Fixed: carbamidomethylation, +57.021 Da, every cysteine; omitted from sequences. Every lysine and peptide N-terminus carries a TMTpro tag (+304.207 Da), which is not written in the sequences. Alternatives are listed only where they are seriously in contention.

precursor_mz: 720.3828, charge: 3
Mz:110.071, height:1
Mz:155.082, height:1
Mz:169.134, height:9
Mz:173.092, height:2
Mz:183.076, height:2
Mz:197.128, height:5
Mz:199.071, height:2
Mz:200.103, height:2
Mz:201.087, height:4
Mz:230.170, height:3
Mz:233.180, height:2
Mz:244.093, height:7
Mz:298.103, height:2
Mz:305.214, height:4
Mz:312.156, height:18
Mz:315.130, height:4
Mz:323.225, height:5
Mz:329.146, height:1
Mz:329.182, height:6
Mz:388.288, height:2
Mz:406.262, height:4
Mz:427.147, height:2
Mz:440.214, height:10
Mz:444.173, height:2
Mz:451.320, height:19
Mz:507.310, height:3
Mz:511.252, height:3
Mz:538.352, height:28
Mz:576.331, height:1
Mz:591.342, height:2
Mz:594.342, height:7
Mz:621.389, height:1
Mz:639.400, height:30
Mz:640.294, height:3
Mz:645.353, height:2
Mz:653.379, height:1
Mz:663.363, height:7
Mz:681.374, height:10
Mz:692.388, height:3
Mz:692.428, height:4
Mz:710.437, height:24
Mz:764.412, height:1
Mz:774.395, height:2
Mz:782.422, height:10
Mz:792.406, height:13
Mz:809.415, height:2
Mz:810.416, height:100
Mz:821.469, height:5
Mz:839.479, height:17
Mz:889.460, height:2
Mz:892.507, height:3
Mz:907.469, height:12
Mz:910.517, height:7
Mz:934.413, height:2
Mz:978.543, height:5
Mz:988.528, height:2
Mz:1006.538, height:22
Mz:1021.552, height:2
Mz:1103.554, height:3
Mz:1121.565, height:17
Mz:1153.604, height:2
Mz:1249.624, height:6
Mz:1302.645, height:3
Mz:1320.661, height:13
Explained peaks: 155.08 [int. AT-H2O], 169.13 [int. PV-CO], 173.09 [int. AT], 183.08 [int. AE-H2O], 197.13 [int. PV], 200.10 [int. QA], 201.09 [int. AE], 244.09 [int. DQ], 305.21 [tag ion], 312.16 [int. PVD], 315.13 [int. DQA], 329.15 [int. QAE], 406.26 [b1], 440.21 [int. PVDQ], 444.17 [int. DQAE], 451.32 [y1], 507.31 [b2], 511.25 [int. PVDQA], 538.35 [y2], 576.33 [b3-H2O], 594.34 [b3], 621.39 [y3-H2O], 639.40 [y3], 640.29 [int. PVDQAE], 653.38 [a4], 663.36 [b4-H2O], 681.37 [b4], 692.43 [y4-H2O], 710.44 [y4], 774.40 [y12-H2O^2], 782.42 [a5], 792.41 [b5-H2O], 810.42 [b5], 821.47 [y5-H2O], 839.48 [y5], 889.46 [b6-H2O], 892.51 [y6-H2O], 907.47 [b6], 910.52 [y6], 978.54 [a7], 988.53 [b7-H2O], 1006.54 [b7], 1021.55 [y7-NH3], 1103.55 [b8-H2O], 1121.57 [b8], 1153.60 [y8], 1249.62 [b9], 1302.65 [b10-H2O], 1320.66 [b10]
Potential peptides:
1) TTSSEPVDQAEATSK (prob. 99%)
Monoisotopic mass: 2158.1251 Da
Error: +0.7 ppm
Share of listed intensity explained: 93%
Backbone bonds with an ion: 14 of 14
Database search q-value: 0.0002
Species: Rattus norvegicus
Measured neutral mass: 2158.127 Da
Stretches of unproven order: none

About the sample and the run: In terms of species, the sample is from Rattus norvegicus. Sample details: material: hippocampus; time: young adult (8 weeks old at start); tmt mix: ethanol gavage and water gavage rats; fraction: 13. Protein cleavage by trypsin. The experiment used Q Exactive HF as its mass spectrometer.